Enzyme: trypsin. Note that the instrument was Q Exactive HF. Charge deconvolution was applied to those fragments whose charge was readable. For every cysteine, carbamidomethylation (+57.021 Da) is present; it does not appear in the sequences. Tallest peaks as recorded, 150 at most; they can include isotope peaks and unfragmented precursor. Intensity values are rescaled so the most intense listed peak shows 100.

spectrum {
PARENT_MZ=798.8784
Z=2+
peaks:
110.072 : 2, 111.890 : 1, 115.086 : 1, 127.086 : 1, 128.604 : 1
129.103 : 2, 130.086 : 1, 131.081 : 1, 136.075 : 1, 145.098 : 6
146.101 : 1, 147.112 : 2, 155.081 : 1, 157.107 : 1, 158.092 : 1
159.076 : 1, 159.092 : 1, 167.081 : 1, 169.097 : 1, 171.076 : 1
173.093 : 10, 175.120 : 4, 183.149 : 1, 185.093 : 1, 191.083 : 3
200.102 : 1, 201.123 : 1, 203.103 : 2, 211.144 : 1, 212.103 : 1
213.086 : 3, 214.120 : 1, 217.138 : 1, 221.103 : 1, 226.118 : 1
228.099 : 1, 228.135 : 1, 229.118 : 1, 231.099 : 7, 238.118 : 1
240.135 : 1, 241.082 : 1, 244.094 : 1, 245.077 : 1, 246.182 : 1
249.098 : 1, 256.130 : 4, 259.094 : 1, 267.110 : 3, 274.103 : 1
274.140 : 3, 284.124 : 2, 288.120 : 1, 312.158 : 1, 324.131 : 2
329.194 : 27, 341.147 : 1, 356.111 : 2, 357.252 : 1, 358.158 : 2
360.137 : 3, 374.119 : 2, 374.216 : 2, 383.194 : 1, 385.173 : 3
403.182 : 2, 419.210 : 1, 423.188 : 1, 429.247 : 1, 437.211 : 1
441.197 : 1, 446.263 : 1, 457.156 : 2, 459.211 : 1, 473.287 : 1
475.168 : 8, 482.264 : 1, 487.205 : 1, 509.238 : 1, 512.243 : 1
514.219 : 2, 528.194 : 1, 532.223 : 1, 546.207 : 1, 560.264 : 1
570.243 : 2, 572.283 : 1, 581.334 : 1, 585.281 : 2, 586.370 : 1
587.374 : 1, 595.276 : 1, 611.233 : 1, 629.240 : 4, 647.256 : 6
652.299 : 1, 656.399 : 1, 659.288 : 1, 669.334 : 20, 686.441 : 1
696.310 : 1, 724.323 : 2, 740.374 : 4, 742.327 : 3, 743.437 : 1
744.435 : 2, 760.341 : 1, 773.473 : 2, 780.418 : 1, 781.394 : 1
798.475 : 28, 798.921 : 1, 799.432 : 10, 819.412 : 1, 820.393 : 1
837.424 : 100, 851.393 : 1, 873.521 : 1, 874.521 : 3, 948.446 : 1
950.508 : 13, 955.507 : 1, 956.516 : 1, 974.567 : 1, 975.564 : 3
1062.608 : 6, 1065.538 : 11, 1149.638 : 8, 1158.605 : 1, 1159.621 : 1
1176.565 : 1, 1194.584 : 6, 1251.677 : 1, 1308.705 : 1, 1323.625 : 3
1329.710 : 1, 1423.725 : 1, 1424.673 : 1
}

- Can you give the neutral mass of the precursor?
  The value is 1595.742 Da, the product of (m/z − 1.00728) and 2.

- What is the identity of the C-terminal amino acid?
  R (arginine).

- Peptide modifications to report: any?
  No modifications to list.

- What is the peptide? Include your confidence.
  TATEEDLPAPGADGPR
Estimated probability: 99%

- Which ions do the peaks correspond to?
  175.120 y1+, 329.194 y3+, 572.283 y6+, 669.334 y7+, 740.374 y8+, 837.424 y9+, 419.210 y9++, 950.508 y10+, 1065.538 y11+, 1194.584 y12+, 1323.625 y13+, 1424.673 y14+, 173.093 b2+, 274.140 b3+, 403.182 b4+, 532.223 b5+, 647.256 b6+, 760.341 b7+, 157.107 y1-H2O+, 158.092 y1-NH3+, 652.299 y7-NH3+, 819.412 y9-H2O+, 820.393 y9-NH3+, 1176.565 y12-H2O+, 155.081 b2-H2O+, 256.130 b3-H2O+, 385.173 b4-H2O+, 514.219 b5-H2O+, 629.240 b6-H2O+, 742.327 b7-H2O+, 145.098 a2+, 169.097 int(PA), 183.149 int(LP-CO), 201.123 int(DL-CO), 203.103 int(TE-CO), 211.144 int(LP), 213.086 int(TE-H2O), 226.118 int(APG), 229.118 int(DL), 231.099 int(TE), 241.082 int(EE-H2O), 244.094 int(GAD), 245.077 int(ED), 259.094 int(EE), 341.147 int(PGAD), 356.111 int(EED-H2O), 374.119 int(EED), 475.168 int(TEED), 487.205 int(EEDL), 509.238 int(PAPGAD), 146.101 a2+ 13C